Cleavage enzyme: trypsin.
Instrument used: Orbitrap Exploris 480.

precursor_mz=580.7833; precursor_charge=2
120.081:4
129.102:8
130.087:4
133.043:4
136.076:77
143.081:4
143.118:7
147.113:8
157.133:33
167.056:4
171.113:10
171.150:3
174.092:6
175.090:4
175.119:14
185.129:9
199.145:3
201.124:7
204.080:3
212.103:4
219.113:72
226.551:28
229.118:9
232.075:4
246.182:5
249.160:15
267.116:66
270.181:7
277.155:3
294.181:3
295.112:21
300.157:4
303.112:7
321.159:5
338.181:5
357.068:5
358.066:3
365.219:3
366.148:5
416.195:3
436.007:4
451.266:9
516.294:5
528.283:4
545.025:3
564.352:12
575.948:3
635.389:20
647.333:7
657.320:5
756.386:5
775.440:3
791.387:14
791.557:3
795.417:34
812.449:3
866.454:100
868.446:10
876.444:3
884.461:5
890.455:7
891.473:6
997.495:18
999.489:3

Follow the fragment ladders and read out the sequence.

The precursor, m/z 580.7833 with charge state 2+, has neutral mass 1159.552 Da.

y ladder from the C-terminus, baseline water + proton = 19.018:
y1 175.119: +156.101 = R
y2 338.181: +163.062 = Y
y3 451.266: +113.085 = L/I
y4 564.352: +113.086 = L/I
y5 635.389: +71.037 = A
y6 795.417: +160.028 = C(+57.02)
y7 866.454: +71.037 = A
y8 997.495: +131.041 = M
MH+ exceeds the last y ion by 163.06, corresponding to Y

b series, read from the N-terminus, starting from a proton (1.007):
b2 295.112: +294.105 = possibly F + M(+15.99), or M + Y (order not shown)
b3 366.148: +71.036 = A

The spectrum is assigned to YMAC(cam)ALLYR, calculated mass 1159.552 Da. Caveat: nothing in these steps tells L from I.

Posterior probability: 99%
Assignments: imm(C(cam)) (133.043) | imm(Y) (136.076) | AL-CO internal (157.133) | y1 (175.119) | AL internal (185.129) | AC(cam)-CO internal (204.080) | AC(cam) internal (232.075) | LY-CO internal (249.160) | a2 (267.116) | LY internal (277.155) | b2 (295.112) | AC(cam)A internal (303.112) | y2-NH3 (321.159) | y2 (338.181) | b3 (366.148) | AC(cam)AL internal (416.195) | y3 (451.266) | y4 (564.352) | y5 (635.389) | y6 (795.417) | y7 (866.454) | y8 (997.495)